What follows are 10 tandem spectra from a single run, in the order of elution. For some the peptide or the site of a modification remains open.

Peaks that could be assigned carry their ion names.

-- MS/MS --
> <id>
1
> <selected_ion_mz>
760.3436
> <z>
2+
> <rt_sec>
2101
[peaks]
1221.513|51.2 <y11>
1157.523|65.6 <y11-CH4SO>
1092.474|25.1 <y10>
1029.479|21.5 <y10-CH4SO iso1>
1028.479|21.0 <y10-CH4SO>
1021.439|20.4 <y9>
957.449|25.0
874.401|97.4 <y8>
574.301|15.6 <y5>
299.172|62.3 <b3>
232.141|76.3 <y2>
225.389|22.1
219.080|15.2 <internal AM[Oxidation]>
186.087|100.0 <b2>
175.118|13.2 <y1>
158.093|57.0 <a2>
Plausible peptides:
* NAIEAM[Oxidation]N[Deamidated]GQNLDGR	0.80
* NAIEAM[Oxidation]NGQ[Deamidated]NLDGR	0.10
* NAIEAM[Oxidation]NGQN[Deamidated]LDGR	0.05

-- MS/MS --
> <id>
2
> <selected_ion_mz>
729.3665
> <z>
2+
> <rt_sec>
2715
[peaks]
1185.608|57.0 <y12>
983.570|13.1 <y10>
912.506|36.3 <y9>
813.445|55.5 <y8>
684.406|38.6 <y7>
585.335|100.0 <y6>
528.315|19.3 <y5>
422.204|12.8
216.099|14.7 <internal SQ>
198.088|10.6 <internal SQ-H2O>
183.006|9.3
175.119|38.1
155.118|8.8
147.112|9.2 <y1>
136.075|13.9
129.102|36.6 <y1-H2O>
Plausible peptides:
* GSQSDAVEVGPGNLK	0.99

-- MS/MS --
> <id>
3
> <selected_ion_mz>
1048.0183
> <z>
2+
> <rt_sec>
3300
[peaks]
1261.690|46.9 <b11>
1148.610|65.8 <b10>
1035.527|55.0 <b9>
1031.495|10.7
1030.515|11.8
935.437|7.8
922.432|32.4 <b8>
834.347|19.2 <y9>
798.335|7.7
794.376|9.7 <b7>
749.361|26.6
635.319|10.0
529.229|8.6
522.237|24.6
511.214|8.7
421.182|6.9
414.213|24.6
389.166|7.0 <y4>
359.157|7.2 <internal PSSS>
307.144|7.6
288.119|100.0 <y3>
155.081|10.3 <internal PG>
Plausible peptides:
* ITNAQHEQIILPSSSSTPGD	0.90

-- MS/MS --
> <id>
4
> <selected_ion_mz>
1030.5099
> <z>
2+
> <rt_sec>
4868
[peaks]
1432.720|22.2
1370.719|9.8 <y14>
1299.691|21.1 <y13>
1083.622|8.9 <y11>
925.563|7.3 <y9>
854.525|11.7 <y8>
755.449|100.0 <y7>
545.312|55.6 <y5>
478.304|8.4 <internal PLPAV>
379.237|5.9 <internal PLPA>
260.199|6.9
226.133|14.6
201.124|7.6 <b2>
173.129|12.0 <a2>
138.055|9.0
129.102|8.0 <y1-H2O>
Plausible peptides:
* SLENDMATDSAAVPLPAVMK	0.90

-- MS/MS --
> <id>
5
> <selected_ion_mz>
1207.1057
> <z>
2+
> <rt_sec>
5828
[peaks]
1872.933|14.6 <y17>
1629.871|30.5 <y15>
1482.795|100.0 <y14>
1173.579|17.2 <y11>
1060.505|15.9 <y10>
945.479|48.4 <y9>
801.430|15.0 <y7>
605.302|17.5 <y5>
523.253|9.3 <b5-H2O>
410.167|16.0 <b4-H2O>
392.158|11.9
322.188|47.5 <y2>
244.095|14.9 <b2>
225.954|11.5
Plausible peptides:
* ENPSINEFPIVLN[Deamidated]GSPVPADFR	0.90

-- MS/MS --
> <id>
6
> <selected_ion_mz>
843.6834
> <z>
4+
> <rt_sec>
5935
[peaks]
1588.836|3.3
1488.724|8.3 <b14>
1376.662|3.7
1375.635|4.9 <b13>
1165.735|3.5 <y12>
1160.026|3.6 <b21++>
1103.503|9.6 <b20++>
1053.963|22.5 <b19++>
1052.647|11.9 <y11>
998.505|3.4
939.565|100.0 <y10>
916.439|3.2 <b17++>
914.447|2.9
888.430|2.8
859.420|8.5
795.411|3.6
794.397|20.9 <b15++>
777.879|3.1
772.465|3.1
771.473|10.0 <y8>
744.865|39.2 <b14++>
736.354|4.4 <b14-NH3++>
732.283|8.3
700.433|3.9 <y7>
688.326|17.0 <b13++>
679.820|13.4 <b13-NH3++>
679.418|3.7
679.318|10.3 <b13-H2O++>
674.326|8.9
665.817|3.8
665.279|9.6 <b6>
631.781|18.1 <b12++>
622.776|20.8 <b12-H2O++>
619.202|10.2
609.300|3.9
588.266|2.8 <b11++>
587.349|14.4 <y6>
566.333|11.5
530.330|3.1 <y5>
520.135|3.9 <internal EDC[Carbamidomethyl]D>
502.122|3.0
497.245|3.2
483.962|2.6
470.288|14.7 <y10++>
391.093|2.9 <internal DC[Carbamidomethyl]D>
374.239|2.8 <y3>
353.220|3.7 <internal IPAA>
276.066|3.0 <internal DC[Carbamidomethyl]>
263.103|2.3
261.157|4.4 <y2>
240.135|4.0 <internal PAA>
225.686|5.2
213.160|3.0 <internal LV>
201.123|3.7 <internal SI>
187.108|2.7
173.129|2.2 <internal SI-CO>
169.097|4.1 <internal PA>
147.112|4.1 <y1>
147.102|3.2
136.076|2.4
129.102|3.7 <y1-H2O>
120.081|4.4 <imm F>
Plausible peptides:
* GFHDAHPIDANSILVEDC[Carbamidomethyl]DVLIPAALGGVINK at M+1	0.99

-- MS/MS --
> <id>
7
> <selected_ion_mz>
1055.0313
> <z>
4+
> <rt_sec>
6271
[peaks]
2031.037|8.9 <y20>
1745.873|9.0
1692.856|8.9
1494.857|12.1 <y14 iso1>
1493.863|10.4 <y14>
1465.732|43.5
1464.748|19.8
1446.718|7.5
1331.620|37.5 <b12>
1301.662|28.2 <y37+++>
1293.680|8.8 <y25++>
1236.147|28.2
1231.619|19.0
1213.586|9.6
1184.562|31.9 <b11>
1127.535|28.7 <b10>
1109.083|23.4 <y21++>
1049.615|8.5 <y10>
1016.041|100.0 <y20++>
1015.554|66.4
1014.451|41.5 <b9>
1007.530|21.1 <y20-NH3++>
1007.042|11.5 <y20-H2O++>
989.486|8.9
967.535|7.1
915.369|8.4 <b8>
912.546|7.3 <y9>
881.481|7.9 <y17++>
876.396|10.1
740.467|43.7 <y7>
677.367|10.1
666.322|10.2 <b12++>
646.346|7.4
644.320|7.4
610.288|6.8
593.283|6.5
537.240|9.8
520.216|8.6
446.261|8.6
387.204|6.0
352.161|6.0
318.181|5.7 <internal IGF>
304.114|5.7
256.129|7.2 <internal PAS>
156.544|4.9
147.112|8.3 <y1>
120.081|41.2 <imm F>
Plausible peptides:
* IAEDHSDFVIGFISVNPASWPN[Deamidated]GPGNPSFIHATPGVQLVK at M+1	0.70
* IAEDHSDFVIGFISVN[Deamidated]PASWPNGPGNPSFIHATPGVQLVK at M+1	0.15

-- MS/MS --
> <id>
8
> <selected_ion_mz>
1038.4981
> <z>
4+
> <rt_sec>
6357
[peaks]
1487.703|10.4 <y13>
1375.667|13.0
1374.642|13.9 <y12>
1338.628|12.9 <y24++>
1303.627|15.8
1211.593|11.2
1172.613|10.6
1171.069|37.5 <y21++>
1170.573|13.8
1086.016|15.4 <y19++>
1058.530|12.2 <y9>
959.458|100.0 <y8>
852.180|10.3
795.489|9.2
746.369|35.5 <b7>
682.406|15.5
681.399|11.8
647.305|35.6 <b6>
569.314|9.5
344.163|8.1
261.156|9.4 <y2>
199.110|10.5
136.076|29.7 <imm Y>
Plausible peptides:
* GDPTYLVVENDGTLATYGIN[Deamidated]AVC[Carbamidomethyl]THLGC[Carbamidomethyl]VVPWNTAENK at M+1	0.55
* GDPTYLVVENDGTLATYGINAVC[Carbamidomethyl]THLGC[Carbamidomethyl]VVPWNTAENK at M+2	0.30

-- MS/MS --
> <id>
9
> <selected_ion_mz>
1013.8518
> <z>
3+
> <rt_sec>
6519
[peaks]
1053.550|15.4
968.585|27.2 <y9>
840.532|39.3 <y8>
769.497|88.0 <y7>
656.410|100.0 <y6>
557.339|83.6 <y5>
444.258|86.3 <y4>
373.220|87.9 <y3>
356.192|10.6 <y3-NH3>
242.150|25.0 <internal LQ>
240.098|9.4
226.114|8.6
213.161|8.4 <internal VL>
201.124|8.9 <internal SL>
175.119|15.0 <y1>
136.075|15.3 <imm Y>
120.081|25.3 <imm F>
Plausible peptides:
* ATFC[Carbamidomethyl]SGVLQQLDYSLVEC[Carbamidomethyl]QALVLAPTR	0.90

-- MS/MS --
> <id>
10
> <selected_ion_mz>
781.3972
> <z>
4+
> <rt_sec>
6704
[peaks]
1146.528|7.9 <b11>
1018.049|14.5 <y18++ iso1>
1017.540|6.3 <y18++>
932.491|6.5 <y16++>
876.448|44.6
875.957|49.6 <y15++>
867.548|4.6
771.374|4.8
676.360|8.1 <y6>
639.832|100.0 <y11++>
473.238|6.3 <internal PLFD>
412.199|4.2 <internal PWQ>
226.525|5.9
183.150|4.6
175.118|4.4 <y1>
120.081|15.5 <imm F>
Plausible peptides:
* ESSGGPWQFIGLLPLFDPPRHDSAETIR	0.45
* ESTGGPWQFVGLLPLFDPPRHDSAETIR	0.45

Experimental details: Species: Solanum lycopersicum. Stamens ground, lysed in SDT buffer, FASP tryptic digestion, nano-UPLC coupled to Q Exactive Plus orbitrap mass spectrometer. Sample details: strain: Micro-Tom; material: stamens from 10 mm floral buds. The enzyme used for digestion was trypsin.